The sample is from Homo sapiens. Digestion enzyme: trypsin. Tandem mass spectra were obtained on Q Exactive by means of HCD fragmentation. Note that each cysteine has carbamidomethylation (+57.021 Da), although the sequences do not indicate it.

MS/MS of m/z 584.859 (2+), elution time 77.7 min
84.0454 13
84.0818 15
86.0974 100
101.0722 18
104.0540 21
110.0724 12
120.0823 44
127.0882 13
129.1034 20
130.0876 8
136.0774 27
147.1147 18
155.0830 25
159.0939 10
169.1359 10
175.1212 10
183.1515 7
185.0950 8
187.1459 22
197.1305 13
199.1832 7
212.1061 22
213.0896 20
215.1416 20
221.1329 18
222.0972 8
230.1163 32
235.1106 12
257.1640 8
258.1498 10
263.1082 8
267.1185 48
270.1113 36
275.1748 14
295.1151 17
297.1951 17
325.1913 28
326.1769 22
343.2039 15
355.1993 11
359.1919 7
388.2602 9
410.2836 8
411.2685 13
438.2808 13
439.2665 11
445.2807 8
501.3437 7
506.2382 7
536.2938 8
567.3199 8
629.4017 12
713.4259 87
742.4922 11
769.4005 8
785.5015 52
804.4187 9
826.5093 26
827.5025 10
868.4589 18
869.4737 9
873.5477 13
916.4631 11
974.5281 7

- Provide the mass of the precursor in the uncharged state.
  The value is 1167.703 Da, the product of (m/z − 1.00728) and 2.

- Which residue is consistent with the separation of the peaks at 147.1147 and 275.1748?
  That is a gap of 128.0601, so it matches glutamine (Q) (residue mass 128.0586).

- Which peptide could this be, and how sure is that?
  GATLLPDLIQK [99%]

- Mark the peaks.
  * 84.05 = imm(Q-NH3)
* 84.08 = imm(K-NH3)
* 86.10 = imm(L/I)
* 101.07 = a2
* 129.10 = y1-H2O
* 130.09 = y1-NH3
* 147.11 = y1
* 212.11 = b3-H2O
* 230.12 = b3
* 257.16 = y2-H2O
* 258.15 = y2-NH3
* 275.17 = y2
* 325.19 = b4-H2O
* 326.18 = internal LPD
* 343.20 = b4
* 388.26 = y3
* 438.28 = b5-H2O
* 501.34 = y4
* 567.32 = internal PDLIQ
* 713.43 = y6
* 826.51 = y7